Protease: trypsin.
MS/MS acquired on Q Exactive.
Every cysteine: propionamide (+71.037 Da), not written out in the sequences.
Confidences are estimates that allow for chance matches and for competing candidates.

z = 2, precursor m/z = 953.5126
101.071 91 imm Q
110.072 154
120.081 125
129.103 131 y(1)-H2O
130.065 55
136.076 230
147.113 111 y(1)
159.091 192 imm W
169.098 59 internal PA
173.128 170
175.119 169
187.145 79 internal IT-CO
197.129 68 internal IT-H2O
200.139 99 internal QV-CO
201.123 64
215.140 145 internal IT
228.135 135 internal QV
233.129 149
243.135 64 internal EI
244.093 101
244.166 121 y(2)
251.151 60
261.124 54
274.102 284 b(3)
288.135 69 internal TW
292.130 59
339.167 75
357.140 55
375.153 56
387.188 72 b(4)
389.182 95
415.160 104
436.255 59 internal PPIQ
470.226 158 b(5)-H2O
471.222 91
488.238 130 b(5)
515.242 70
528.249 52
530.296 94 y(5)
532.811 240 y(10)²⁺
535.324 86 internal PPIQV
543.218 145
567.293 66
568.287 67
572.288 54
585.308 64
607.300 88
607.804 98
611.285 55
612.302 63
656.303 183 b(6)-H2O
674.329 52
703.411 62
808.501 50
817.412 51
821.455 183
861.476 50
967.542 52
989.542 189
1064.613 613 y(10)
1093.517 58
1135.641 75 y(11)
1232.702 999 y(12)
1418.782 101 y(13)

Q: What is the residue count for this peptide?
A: Length: 18 residues.

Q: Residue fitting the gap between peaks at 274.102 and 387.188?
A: Spacing 113.086 -> leucine or isoleucine (L/I), residue mass 113.084.

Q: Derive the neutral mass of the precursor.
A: 1905.011 Da, the result of (m/z minus 1.00728) times 2.

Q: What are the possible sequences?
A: SGEITWPAPPIQVSAQPK (high)